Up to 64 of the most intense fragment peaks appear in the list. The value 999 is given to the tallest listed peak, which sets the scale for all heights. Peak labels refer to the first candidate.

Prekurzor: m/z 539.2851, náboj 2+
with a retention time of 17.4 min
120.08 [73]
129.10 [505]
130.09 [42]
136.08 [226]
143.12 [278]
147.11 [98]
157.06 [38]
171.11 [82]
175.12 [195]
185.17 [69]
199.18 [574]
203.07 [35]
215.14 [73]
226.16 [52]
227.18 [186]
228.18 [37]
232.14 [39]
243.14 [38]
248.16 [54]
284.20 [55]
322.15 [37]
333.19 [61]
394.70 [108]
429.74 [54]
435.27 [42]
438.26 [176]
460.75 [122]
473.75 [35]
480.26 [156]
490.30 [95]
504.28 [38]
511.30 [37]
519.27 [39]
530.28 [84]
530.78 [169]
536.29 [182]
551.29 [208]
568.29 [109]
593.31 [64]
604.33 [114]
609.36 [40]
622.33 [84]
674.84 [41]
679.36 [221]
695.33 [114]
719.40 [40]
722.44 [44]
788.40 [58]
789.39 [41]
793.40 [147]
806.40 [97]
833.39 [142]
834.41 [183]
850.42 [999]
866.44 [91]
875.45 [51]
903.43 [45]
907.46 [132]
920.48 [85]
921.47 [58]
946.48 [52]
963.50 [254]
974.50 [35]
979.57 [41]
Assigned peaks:
y1 +R: 175.12
y3 +FL: 435.27
y5 +FH: 719.40
y6²⁺ +R: 438.26
b2 +SD: 203.07
b5²⁺ +RFH: 322.15
y6-NH3²⁺: 429.74
precursor-H2O²⁺: 530.28
precursor-NH3²⁺: 530.78
immonium F: 120.08
Likeliest peptide: SDRFHFLR
Reliability: probable
Other candidates: none in contention
Error: +3.8 ppm
Bonds covered: 4 of 7
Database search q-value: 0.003
From protein: Multi-copper enzyme maturation ABC-type transport system permease component-like protein (DEACI_2041, A0A8S0XYJ0)
Protein positions: 9-16
Taxon: Acididesulfobacillus acetoxydans
Neutral mass: 1076.556 Da
Order not shown by the fragments: S1-D2, F4-H5, F6-L7
Probably co-isolated: ILGNGAAFTGR/2 at m/z 538.80, with b2 227.18, y2 232.14, b3 284.20, y3 333.19, y4 480.26, y5 551.29, y6 622.33, y7 679.36, y8 793.40, y9 850.42, y10 963.50

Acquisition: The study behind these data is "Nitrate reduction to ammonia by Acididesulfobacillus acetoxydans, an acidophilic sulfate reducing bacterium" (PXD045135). In terms of species, the sample is from Acididesulfobacillus acetoxydans. Conditions of this sample: strain: DSM 29876; material: cells; medium: anoxic basal medium with glycerol and yeast extract; time: mid-exponential phase; treatment: nitrate as electron acceptor (20 mM nitrate). The peptides result from digestion with trypsin. Which instrument and fragmentation? Orbitrap Exploris 480 and HCD.